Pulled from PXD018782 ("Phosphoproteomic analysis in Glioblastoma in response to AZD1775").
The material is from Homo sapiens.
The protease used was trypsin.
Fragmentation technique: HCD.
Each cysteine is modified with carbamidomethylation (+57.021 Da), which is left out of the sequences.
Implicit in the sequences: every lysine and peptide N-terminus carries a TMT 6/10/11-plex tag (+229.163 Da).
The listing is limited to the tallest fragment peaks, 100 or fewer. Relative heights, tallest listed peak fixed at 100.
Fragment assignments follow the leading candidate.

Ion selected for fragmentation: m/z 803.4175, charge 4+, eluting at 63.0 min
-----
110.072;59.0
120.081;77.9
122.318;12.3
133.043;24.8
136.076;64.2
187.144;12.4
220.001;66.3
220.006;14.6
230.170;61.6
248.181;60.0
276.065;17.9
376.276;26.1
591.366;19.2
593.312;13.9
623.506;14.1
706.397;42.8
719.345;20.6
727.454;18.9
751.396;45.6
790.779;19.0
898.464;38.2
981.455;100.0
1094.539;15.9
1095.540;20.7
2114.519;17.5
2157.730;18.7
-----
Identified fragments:
ion	m/z
y1 +K	376.276
y3 +NT	591.366
y4 +C	751.396
y5 +F	898.464
b3 +FDT	593.312
b4 +L	706.397
b6 +CD	981.455
b7 +L	1094.539
internal CD	276.065
immonium F	120.081
immonium C(cam)	133.043
immonium Y	136.076
tag ion	230.170
b7 isotope	1095.540
Proposed sequence: FDTLCDLYDTLTITQAVIFCNTK (confidence 90%)
Modifications: only the fixed ones
Formula: C138[13C]8H230N30[15N]2O44S2
Calculated mass: 3209.6394 Da
Precursor mass error: +0.5 ppm
Bonds covered: 8 of 22
From protein: Eukaryotic initiation factor 4A-III (EIF4A3, P38919)
Organism: Homo sapiens
Neutral mass: 3209.641 Da
Residues the ladder does not order: F1-T3, C5-D6, Y8-I18, N21-T22